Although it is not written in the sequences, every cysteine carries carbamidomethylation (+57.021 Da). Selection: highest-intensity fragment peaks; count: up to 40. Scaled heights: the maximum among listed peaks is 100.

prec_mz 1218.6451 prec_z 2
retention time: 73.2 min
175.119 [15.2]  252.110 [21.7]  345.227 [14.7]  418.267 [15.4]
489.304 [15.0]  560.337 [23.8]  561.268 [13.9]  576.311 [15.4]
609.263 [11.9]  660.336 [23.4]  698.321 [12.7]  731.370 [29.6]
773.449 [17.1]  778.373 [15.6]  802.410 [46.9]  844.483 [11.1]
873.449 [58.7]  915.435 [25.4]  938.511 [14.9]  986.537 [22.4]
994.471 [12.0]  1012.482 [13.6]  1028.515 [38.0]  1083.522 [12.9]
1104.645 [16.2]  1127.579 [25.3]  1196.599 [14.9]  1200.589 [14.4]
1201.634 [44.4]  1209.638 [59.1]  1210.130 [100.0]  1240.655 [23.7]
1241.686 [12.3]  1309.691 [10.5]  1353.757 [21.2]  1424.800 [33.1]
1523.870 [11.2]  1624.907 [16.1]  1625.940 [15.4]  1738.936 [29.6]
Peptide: EFGNLHNTVALLVLHSDVSSQR (0.99)
Mods: none; Elemental formula: C106H170N32O34; Theoretical neutral mass: 2435.2557 Da; Cleavages seen: 13 of 21; Source protein: Ubiquitin carboxyl-terminal hydrolase 24 (USP24, Q9UPU5); Protein's organism: Homo sapiens
Fragment ions:
175.119 [15.2](y1+)  252.110 [21.7](int(HN))  345.227 [14.7](unknown)  418.267 [15.4](unknown)
489.304 [15.0](unknown)  560.337 [23.8](unknown)  561.268 [13.9](b5+)  576.311 [15.4](y5+)
609.263 [11.9](unknown)  660.336 [23.4](unknown)  698.321 [12.7](b6+)  731.370 [29.6](unknown)
773.449 [17.1](unknown)  778.373 [15.6](y7+)  802.410 [46.9](unknown)  844.483 [11.1](unknown)
873.449 [58.7](unknown)  915.435 [25.4](y8+)  938.511 [14.9](y17++)  986.537 [22.4](y18-NH3++)
994.471 [12.0](b9-H2O+)  1012.482 [13.6](b9+)  1028.515 [38.0](y9+)  1083.522 [12.9](b10+)
1104.645 [16.2](unknown)  1127.579 [25.3](y10+)  1196.599 [14.9](b11+)  1200.589 [14.4](unknown)
1201.634 [44.4](unknown)  1209.638 [59.1](parent-H2O++)  1210.130 [100.0](parent-NH3++)  1240.655 [23.7](y11+)
1241.686 [12.3](unknown)  1309.691 [10.5](b12+)  1353.757 [21.2](y12+)  1424.800 [33.1](y13+)
1523.870 [11.2](y14+)  1624.907 [16.1](y15+)  1625.940 [15.4](unknown)  1738.936 [29.6](y16+)

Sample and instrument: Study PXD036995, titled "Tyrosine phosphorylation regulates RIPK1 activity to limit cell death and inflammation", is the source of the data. Material from Homo sapiens was analysed. Experimental condition: strain: HEK293T; material: cells; genotype: overexpression of Flag-tagged human RIPK1; treatment: anti-Flag pull-down of Flag-RIPK1; extract: anti-Flag immunoprecipitate, in-gel tryptic digest. Protease used: trypsin. Setup: Orbitrap Fusion, HCD.